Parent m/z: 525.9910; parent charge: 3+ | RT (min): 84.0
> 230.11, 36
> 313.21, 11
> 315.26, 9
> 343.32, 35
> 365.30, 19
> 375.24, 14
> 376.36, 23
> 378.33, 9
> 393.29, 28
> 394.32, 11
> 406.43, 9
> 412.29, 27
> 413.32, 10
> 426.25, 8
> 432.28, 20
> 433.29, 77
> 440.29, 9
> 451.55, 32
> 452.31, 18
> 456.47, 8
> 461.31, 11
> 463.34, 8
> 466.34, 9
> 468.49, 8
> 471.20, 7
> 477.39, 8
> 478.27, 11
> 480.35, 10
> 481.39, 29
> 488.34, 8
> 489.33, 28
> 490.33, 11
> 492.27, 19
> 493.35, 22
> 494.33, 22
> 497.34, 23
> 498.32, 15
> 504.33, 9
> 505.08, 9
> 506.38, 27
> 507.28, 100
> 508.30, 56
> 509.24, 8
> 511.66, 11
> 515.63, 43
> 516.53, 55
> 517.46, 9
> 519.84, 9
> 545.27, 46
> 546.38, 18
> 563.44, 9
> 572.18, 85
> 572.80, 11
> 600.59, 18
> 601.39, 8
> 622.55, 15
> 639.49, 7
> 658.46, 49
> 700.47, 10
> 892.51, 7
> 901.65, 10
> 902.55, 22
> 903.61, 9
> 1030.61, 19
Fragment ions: y(1) = 376.36; y(2) = 433.29; b(1) = 343.32; b(4) = 700.47; b(7) = 901.65; b(7)^2+ = 451.55; b(8) = 1030.61; b(8)^2+ = 515.63; b(9)^2+ = 572.18; y(4)-NH3 = 658.46; b(2)-H2O = 456.47; a(1) = 315.26
Rank 1: [TMT6plex]-LMLLGSGELGK[TMT6plex] 90%
Mods: a TMT 6/10/11-plex tag on the N-terminus and a TMT 6/10/11-plex tag on K11 | Molecular formula: C65[13C]8H128N14[15N]2O19S | Calculated monoisotopic mass: 1574.9471 Da | Precursor mass error: +2.6 ppm | Intensity explained: 30% | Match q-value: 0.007 | Protein: Formate-dependent phosphoribosylglycinamide formyltransferase (purT, Q31QP9) | Protein's organism: Synechococcus elongatus | Measured neutral mass: 1574.951 Da

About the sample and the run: Sample: Synechococcus elongatus PCC 7942 = FACHB-805. Recorded for this sample: strain: PCC 7942; time: dusk; extract: insoluble pellet fraction. Protease for the digest: trypsin. MS instrument: Orbitrap Fusion Lumos | fragmentation: CID. MS2 resolution: low (0.5 m/z tolerance).